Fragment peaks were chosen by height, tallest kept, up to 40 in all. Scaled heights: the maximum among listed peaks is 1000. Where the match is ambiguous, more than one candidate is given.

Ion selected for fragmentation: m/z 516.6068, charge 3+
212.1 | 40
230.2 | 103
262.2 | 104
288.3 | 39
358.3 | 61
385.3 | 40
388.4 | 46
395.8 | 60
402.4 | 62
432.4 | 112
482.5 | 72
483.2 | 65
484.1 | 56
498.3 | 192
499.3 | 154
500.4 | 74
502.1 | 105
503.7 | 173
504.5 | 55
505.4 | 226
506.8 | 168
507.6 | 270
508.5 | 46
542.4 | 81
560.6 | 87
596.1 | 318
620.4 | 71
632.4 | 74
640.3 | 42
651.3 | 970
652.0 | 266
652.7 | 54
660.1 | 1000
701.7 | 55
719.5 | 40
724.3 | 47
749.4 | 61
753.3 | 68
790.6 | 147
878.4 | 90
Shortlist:
  TKQAIKEEDMQVK | very strong, 99%
PTMs: none
Molecular formula: C65H114N18O23S
Monoisotopic mass: 1546.8025 Da
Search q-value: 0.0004
Assigned peaks: 660.1 is y11(2+) | 596.1 is y10(2+) | 652.0 is b11(2+) | 505.4 is y4 | 503.7 is y8(2+) | 230.2 is b2 | 878.4 is y7 | 560.6 is y9(2+) | 542.4 is b5 | 620.4 is y5 | 358.3 is b3 | 749.4 is y6 | 212.1 is b2-H2O

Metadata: The sample material stems from Magallana gigas. Sample conditions: material: gill mitochondria. The protease here was trypsin. Fragmentation method: CID. Fragment masses are of low resolution, good to about 0.5 m/z.